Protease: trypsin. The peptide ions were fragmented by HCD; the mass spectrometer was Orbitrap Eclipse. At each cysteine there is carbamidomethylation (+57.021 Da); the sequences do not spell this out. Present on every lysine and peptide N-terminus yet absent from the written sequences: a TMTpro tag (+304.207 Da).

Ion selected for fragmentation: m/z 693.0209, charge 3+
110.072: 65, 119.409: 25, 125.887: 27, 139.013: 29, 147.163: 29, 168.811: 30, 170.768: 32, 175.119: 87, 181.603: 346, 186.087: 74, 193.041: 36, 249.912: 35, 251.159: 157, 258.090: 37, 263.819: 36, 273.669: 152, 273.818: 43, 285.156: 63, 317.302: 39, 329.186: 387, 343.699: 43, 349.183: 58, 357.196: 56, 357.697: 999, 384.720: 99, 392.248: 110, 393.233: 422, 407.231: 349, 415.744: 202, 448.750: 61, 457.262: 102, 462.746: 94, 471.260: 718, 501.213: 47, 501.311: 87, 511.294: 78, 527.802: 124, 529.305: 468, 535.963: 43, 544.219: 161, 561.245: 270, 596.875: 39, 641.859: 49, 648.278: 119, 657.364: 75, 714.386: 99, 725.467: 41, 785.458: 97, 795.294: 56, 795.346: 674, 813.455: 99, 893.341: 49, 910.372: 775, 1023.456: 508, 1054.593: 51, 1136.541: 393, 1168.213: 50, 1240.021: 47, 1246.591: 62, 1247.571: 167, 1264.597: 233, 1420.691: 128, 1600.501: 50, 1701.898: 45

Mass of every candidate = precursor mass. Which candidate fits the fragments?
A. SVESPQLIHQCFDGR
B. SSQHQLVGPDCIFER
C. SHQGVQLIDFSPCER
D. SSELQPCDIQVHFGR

SHQGVQLIDFSPCER, choice C. Matching b and y ions: 2 for A, 2 for B, 21 for C and 2 for D.

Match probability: 0.99
Matched peaks:
110.072: imm(H)
175.119: y1
186.087: internal-QG
258.090: internal-PC
285.156: internal-QGV
329.186: b3++
349.183: b4-NH3++
357.697: b4++
392.248: b1
407.231: b5++
462.746: b6-NH3++
471.260: b6++
501.311: a2
511.294: b2-H2O
527.802: b7++
529.305: b2
544.219: y4-NH3
561.245: y4
641.859: b9++
648.278: y5
657.364: b3
714.386: b4
785.458: a5
795.346: y6
813.455: b5
893.341: y7-NH3
910.372: y7
1023.456: y8
1054.593: b7
1136.541: y9
1246.591: y10-H2O
1247.571: y10-NH3
1264.597: y10
1420.691: y12